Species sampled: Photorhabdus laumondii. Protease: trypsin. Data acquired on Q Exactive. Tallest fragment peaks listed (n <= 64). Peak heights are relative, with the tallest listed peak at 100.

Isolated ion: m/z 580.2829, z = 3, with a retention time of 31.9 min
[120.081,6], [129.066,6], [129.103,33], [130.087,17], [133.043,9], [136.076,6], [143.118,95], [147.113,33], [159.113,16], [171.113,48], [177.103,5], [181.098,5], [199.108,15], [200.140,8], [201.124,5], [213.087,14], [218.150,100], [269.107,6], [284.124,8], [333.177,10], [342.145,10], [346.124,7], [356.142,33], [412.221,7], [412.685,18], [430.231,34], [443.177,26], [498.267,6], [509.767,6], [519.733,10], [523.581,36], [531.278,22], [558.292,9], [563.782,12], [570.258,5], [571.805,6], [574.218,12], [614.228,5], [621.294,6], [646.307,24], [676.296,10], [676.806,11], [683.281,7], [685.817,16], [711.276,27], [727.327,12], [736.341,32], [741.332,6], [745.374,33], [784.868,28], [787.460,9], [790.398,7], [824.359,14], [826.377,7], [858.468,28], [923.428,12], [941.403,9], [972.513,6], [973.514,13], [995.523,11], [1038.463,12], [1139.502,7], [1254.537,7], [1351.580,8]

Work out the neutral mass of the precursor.
First m/z − 1.00728, then × 3: 1737.827 Da.

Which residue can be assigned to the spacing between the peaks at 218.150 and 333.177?
Delta = 115.027; match: asparagine (N) with deamidation (residue mass 115.027).

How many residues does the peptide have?
The peptide is 16 residues long.

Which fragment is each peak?
218.150: y2
143.118: a2
171.113: b2
523.581: y14^3
430.231: y4
129.103: y1-18
147.113: y1
745.374: y7
736.341: y13^2
784.868: y14^2
711.276: int PTEDMH
443.177: int PTED
646.307: y6
531.278: y5
130.087: y1-17
685.817: y12^2
199.108: int PT
213.087: int PN(+0.98)
563.782: y10^2
574.218: int PTEDM
676.806: y12-18^2
995.523: y9
333.177: y3
284.124: int PN(+0.98)A
200.140: y2-18
346.124: int TED
412.221: y4-18
621.294: y11^2
269.107: int MH
201.124: y2-17
181.098: int PT-18

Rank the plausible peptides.
AVPTEDMHLVDTPN(+0.98)AK
Probability correct: 99%